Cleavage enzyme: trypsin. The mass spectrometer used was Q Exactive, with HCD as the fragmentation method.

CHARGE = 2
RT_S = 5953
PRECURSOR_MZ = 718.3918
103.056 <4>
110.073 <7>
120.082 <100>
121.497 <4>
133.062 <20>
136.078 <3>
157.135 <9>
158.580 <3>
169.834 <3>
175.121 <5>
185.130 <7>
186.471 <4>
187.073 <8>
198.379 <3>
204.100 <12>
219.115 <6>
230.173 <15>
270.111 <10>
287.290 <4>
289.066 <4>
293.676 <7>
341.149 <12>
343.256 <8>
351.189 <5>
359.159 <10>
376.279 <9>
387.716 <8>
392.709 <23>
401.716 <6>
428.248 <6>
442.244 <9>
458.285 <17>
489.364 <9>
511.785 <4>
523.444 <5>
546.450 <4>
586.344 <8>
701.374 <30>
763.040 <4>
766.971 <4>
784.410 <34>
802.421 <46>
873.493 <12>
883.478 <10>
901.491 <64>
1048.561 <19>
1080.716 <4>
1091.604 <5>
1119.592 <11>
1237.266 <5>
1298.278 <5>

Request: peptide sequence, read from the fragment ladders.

Precursor m/z 718.3918, charge 2+, neutral mass 1434.769 Da.

b fragments, read from the N-terminus, starting with one proton (1.007):
b1 343.256: +342.249 = L/I with the terminal +229.16
b2 458.285: +115.029 = D
b3 586.344: +128.059 = Q
b4 701.374: +115.030 = D
b5 802.421: +101.047 = T
b6 901.491: +99.070 = V
b7 1048.561: +147.070 = F
b8 1119.592: +71.031 = A
Step from the last b ion to MH+ less water: 298.17 = unidentified residues

Result: [TMT6plex]-LDQDTVFA(298.17 Da), incomplete where a mass is shown. Each L may be isoleucine.

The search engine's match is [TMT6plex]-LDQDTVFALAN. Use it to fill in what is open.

- LAN: calculated 298.164, observed 298.17
Whole peptide: calculated 1434.756 Da, measured 1434.769.

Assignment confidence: high
Peak identities: 133.062 y1 +N, 204.100 y2 +A, 343.256 b1 +[TMT6plex]-L, 458.285 b2 +D, 586.344 b3 +Q, 701.374 b4 +D, 802.421 b5 +T, 901.491 b6 +V, 1048.561 b7 +F, 1119.592 b8 +A, 187.073 y2-17, 784.410 b5-18, 883.478 b6-18, 873.493 a6, 1091.604 a8, 157.135 internal AL-28, 185.130 internal AL, 219.115 internal FA, 120.082 imm(F), 230.173 cleaved tag